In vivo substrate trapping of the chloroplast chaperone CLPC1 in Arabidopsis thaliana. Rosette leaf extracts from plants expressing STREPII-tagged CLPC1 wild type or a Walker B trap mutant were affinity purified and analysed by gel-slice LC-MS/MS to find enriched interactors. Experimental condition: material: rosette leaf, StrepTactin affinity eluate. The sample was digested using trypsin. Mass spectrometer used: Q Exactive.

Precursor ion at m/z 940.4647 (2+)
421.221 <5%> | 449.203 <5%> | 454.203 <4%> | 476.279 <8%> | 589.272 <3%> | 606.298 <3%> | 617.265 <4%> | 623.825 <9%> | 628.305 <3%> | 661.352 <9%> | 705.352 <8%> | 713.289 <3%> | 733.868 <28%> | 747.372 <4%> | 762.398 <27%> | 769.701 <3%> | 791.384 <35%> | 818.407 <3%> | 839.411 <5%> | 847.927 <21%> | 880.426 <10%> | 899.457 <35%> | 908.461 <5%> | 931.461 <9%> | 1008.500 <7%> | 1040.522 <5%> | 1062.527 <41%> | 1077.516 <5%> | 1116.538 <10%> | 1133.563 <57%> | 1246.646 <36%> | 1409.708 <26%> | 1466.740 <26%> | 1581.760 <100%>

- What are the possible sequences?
  ANLN(+0.98)GYLAYHTGQSLEK 99%

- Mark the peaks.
  1581.760 y14; 1133.563 y10; 1062.527 y9; 1246.646 y11; 899.457 y8; 791.384 y14++; 733.868 y13++; 762.398 y7; 1466.740 y13; 1409.708 y12; 847.927 y15++; 1116.538 y10-NH3; 661.352 y6; 623.825 y11++; 931.461 parent-H2O++; 705.352 y12++; 476.279 y4; 449.203 internal LN(+0.98)GY; 839.411 y15-NH3++; 617.265 b6-NH3; 747.372 b7; 818.407 b8

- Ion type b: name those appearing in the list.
  b7 and b8.

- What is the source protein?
  ATP-dependent Clp protease proteolytic subunit 5, chloroplastic (CLPP5, Q9S834), residues 243 to 259; it is shared, with other genes numbering 1.

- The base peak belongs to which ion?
  mz=1581.760; ion=y14; description=the last 14 residues (NGYLAYHTGQSLEK), charge 1+

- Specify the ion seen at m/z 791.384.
  The ion at m/z 791.384 is y14++, corresponding to the last 14 residues (NGYLAYHTGQSLEK), charge 2+.